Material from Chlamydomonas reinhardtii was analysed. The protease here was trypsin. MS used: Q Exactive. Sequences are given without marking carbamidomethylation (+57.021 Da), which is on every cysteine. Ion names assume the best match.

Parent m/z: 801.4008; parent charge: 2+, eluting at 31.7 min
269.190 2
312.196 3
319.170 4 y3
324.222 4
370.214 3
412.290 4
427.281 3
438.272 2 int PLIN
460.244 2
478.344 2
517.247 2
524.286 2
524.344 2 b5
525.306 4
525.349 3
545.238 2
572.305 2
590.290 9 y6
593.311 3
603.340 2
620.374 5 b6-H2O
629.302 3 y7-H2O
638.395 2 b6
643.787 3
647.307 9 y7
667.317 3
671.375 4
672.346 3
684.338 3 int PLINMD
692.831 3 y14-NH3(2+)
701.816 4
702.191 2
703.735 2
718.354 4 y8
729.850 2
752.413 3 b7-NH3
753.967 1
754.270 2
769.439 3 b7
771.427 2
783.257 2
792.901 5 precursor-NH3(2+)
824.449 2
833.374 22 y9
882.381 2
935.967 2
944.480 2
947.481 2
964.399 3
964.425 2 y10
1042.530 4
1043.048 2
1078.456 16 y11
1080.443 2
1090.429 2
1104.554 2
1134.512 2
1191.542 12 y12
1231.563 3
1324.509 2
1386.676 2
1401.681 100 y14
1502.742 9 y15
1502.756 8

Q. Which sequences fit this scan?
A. VTPLINMDAGPSSSGR (secure, 99%)

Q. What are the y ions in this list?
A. y3, y6, y7, y8, y9, y10, y11, y12, y14 and y15.